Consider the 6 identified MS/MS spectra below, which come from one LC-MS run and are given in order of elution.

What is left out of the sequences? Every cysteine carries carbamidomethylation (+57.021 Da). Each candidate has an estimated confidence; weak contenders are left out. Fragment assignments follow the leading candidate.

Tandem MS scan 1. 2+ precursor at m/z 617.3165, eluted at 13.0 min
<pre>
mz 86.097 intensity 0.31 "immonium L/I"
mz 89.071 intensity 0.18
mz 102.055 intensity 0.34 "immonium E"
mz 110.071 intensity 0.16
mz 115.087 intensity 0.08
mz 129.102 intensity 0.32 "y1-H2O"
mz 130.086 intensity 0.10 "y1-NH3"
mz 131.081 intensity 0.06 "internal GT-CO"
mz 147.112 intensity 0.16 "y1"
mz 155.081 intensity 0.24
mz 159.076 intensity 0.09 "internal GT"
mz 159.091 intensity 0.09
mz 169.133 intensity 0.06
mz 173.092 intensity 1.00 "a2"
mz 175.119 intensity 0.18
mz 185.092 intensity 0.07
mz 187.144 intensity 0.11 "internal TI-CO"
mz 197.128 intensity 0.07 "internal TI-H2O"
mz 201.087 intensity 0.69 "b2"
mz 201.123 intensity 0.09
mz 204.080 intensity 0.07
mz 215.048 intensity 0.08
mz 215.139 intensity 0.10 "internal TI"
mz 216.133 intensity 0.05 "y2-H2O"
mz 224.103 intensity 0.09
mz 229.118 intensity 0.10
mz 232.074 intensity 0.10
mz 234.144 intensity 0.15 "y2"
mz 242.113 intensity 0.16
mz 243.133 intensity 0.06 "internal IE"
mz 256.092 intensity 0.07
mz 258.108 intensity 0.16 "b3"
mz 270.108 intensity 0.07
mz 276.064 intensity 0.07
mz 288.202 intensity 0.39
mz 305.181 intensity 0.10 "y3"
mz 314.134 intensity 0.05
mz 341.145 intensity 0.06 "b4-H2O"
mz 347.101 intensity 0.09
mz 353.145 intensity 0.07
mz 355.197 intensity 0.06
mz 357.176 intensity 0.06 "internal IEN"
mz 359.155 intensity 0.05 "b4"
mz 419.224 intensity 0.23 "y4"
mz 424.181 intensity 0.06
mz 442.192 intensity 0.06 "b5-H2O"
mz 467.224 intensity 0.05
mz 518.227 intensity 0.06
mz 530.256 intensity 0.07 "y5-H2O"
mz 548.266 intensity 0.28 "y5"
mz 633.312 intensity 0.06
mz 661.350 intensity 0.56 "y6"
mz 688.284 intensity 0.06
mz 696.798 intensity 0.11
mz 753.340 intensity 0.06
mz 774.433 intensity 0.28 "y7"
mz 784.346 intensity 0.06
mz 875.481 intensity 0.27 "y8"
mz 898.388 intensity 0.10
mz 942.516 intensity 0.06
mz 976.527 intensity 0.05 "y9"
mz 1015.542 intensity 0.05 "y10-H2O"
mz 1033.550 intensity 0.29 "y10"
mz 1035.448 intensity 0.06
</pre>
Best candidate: AEGTTIIENASK (prob. 0.99)

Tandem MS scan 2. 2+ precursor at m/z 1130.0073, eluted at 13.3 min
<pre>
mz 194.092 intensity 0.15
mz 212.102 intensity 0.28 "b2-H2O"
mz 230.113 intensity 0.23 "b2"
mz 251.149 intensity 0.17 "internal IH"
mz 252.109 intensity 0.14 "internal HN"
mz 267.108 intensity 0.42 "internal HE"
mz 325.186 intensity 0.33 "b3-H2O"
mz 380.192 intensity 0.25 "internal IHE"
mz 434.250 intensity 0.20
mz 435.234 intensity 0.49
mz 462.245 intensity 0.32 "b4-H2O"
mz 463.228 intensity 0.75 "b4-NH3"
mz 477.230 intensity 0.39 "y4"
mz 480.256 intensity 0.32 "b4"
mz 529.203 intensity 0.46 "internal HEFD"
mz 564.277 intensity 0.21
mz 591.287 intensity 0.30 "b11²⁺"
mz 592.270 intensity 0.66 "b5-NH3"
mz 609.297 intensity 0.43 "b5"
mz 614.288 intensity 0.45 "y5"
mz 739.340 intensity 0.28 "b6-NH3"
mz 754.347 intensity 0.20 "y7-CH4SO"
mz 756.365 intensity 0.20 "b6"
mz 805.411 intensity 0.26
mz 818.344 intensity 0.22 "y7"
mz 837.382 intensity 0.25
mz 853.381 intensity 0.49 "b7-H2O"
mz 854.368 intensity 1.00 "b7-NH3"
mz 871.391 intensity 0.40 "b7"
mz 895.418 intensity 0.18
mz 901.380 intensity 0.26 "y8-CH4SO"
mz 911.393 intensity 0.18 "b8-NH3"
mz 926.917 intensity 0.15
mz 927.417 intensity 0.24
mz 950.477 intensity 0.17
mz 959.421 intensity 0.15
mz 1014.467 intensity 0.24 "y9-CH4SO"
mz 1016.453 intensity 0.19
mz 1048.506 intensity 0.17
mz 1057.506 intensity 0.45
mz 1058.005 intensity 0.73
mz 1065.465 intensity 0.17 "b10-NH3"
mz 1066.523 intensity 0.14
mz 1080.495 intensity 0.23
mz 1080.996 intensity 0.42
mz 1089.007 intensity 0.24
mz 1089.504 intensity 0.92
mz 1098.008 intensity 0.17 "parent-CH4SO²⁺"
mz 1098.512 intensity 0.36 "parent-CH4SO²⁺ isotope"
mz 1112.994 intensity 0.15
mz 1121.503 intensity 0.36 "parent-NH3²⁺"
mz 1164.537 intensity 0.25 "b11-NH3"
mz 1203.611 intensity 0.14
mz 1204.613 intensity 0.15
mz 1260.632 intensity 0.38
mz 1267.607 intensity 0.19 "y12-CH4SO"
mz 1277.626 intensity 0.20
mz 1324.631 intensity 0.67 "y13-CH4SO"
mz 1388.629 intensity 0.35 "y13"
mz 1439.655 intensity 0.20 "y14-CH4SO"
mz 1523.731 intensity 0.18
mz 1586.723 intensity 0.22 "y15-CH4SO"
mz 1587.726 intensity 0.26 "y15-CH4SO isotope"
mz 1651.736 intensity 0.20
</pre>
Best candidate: QTIHEFDGPGVIM[Oxidation]GM[Oxidation]HNTDK (prob. 0.90)

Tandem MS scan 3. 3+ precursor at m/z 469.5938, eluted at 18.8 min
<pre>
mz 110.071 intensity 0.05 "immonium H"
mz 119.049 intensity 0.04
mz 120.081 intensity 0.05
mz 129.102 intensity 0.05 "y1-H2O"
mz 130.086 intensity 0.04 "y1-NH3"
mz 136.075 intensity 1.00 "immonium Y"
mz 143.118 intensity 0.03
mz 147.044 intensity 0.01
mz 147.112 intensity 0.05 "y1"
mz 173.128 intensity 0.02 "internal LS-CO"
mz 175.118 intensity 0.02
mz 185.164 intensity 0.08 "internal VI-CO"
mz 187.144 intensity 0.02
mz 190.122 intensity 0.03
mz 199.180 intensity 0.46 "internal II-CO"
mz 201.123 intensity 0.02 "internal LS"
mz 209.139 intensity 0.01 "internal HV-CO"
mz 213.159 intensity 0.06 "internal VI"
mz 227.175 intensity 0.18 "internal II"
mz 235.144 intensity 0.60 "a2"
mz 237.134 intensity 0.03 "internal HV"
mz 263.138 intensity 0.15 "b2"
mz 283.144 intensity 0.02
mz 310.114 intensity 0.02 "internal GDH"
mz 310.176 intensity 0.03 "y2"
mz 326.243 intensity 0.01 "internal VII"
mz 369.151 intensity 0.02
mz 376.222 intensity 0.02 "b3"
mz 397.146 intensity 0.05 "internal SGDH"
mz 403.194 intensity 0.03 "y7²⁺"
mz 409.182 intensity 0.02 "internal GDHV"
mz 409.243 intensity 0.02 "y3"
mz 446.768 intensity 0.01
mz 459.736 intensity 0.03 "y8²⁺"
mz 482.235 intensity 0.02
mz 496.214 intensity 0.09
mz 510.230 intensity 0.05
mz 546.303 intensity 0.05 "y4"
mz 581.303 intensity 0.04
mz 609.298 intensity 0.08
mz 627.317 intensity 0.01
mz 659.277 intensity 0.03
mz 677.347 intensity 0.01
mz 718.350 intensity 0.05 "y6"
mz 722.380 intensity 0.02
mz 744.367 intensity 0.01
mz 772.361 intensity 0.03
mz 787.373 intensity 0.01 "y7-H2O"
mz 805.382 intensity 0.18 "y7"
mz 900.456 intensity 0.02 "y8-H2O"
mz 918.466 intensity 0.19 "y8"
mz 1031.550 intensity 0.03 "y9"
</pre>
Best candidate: YVIILSGDHVYK (prob. 0.99)

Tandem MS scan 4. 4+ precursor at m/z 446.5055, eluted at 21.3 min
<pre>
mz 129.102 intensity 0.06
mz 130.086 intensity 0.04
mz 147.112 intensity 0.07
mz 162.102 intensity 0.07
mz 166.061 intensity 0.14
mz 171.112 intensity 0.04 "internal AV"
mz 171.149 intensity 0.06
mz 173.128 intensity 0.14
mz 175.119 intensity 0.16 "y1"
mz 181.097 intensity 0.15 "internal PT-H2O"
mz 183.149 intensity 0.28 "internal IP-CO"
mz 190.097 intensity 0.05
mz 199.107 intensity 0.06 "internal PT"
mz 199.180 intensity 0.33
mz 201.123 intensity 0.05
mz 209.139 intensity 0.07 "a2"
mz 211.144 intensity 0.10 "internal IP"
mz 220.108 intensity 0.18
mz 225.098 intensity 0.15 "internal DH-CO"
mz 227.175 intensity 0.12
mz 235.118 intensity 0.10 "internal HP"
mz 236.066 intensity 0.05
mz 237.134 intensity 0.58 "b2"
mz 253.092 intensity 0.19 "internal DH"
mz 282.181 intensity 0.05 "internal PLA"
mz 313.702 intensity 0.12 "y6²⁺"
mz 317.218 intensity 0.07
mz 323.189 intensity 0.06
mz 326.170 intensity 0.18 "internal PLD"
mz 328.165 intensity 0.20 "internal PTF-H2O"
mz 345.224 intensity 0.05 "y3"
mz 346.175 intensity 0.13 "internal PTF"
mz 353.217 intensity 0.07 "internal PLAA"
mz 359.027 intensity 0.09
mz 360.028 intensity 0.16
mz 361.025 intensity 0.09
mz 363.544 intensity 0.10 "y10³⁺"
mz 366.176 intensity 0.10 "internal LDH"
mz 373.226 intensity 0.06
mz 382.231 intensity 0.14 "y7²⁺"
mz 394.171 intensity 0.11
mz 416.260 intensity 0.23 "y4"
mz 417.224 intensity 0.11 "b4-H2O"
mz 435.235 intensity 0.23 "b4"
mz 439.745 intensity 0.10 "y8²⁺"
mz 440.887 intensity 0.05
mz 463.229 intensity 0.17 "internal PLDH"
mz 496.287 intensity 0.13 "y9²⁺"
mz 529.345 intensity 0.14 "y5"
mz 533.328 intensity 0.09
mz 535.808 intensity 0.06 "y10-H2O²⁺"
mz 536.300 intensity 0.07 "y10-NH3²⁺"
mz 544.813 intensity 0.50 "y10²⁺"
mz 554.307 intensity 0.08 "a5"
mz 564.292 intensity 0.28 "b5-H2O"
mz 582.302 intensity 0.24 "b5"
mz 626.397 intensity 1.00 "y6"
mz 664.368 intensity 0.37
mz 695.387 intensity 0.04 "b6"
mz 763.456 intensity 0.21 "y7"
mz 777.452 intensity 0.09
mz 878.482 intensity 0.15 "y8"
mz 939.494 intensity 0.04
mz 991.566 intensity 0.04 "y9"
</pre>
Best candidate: VHPTFIPLDHPLAAVR (prob. 0.99)

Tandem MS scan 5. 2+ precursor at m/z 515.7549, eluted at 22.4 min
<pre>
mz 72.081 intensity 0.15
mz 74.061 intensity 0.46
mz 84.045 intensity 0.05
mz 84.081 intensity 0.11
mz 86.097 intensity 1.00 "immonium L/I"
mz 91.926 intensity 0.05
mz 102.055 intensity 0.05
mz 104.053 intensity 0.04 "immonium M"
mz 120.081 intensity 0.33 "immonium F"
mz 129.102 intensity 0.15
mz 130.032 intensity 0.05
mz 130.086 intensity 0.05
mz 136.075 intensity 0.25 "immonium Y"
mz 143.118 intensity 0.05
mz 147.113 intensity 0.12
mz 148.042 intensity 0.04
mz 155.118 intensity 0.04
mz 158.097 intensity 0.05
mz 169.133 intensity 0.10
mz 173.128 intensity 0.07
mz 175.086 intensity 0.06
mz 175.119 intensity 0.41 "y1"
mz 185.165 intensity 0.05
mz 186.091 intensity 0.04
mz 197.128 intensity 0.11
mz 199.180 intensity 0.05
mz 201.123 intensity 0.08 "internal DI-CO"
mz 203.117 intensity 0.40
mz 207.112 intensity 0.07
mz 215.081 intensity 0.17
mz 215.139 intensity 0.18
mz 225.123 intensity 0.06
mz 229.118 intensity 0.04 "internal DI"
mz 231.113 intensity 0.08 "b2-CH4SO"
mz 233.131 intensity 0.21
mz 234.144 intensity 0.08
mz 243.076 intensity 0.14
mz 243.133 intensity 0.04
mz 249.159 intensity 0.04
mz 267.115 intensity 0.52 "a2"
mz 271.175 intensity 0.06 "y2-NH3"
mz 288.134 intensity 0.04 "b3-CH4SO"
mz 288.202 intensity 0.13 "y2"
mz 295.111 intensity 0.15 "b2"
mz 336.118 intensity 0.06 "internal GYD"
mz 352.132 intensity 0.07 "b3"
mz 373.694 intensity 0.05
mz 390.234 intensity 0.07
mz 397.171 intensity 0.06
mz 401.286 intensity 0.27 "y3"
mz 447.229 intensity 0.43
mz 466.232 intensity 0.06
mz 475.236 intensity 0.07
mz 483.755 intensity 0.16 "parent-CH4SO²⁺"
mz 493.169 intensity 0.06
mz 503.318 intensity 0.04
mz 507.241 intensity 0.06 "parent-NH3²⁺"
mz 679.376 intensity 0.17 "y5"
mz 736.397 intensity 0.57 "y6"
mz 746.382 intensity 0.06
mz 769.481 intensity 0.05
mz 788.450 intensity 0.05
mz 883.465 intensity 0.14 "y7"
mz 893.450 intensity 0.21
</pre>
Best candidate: M[Oxidation]FGYDIIR (prob. 0.99)

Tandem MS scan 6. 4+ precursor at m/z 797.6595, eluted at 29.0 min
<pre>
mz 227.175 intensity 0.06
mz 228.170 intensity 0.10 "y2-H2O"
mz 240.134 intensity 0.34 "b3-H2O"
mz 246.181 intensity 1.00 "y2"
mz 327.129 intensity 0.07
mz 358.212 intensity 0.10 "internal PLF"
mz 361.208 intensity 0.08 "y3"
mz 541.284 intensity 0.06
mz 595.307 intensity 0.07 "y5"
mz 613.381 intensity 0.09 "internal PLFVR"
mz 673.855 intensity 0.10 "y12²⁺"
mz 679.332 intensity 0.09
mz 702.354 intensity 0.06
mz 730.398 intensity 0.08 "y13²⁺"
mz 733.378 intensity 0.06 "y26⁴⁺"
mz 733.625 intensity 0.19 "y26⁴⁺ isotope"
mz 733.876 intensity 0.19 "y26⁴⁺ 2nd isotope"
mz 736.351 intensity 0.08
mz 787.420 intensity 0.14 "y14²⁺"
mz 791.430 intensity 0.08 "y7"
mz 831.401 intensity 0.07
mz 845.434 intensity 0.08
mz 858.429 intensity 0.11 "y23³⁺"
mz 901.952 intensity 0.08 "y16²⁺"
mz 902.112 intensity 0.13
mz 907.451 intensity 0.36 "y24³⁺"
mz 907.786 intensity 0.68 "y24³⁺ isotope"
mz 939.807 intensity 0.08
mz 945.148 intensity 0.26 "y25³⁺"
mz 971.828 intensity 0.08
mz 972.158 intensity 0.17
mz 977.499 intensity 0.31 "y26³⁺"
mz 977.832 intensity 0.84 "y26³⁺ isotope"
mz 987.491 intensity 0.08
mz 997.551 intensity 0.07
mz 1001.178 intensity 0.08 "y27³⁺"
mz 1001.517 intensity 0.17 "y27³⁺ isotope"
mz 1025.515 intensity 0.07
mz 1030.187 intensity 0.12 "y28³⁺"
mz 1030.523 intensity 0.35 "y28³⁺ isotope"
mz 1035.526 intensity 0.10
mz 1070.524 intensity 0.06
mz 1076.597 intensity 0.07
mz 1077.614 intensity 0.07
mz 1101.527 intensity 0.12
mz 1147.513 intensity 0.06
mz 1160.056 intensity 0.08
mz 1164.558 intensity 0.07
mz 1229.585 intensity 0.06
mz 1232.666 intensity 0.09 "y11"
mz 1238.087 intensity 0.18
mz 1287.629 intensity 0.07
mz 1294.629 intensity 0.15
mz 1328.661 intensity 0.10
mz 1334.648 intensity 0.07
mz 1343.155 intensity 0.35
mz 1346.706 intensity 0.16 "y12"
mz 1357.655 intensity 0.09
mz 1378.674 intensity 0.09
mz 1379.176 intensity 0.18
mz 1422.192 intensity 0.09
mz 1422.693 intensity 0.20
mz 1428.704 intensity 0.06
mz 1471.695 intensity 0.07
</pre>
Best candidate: VSAPLFVRPETGMNDNLNGVERPVSFDVK (prob. 0.99)

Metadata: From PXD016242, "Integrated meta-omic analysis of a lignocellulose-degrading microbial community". Recorded for this sample: organism: SEM1b microbial consortium (Ruminiclostridium thermocellum, Coprothermobacter proteolyticus, Methanothermobacter thermautotrophicus and others); material: cells from culture; medium: spruce cellulose medium; time: 18 h. Digestion: trypsin. Measured on Q Exactive (HCD).